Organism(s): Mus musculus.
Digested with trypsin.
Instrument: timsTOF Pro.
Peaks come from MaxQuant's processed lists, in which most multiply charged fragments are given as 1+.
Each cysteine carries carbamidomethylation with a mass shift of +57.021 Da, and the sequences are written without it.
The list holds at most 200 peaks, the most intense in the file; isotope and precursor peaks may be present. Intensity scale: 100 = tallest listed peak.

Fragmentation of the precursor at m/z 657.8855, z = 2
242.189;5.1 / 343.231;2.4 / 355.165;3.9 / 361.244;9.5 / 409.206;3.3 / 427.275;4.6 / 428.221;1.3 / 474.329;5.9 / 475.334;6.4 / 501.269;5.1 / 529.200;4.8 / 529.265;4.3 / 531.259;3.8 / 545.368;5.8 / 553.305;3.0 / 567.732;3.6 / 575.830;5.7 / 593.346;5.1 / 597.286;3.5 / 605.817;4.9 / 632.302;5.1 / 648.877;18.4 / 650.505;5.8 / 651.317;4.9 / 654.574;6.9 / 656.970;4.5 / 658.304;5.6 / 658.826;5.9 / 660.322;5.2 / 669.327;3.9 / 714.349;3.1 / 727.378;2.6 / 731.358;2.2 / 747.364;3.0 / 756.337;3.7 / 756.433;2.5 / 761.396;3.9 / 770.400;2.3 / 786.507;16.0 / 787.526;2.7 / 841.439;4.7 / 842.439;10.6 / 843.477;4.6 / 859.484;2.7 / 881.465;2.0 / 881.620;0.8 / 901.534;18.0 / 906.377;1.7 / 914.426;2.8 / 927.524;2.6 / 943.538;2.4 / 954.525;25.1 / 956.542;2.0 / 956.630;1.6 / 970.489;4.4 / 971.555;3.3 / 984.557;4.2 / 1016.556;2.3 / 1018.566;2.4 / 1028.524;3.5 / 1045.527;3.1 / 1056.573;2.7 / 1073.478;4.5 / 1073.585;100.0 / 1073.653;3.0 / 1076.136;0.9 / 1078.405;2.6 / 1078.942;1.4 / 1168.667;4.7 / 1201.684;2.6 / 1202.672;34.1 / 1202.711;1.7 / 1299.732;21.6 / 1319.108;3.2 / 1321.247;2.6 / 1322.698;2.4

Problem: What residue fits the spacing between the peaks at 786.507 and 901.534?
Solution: Observed 115.027, residue mass 115.027, matched to aspartate (D).

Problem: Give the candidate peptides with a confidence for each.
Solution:
* LKGDDLQAIK[+86.0368]K	0.90

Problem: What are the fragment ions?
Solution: b2 at 242.19 | y2-H2O at 343.23 | y2 at 361.24 | y3 at 474.33 | a5 at 501.27 | b5 at 529.27 | y4 at 545.37 | b10-H2O²⁺ at 575.83 | precursor-H2O²⁺ at 648.88 | b7 at 770.40 | y6 at 786.51 | b8 at 841.44 | y7 at 901.53 | b9 at 954.53 | y8 at 1016.56 | y9-NH3 at 1056.57 | y9 at 1073.59 | b10 at 1168.67 | y10 at 1201.68

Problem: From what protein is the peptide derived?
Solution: Heterogeneous nuclear ribonucleoproteins C1/C2 (Hnrnpc, Q9Z204), residues 189 to 199.

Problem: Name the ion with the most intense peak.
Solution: For m/z 1073.585, the assignment is y9: the last 9 residues (GDDLQAIKK), charge 1+.

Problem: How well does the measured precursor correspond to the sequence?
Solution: Calc. m/z 657.8850, error +0.7 ppm.

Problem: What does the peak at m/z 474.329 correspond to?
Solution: m/z 474.329 is labelled y3, which refers to the last 3 residues (IKK), charge 1+.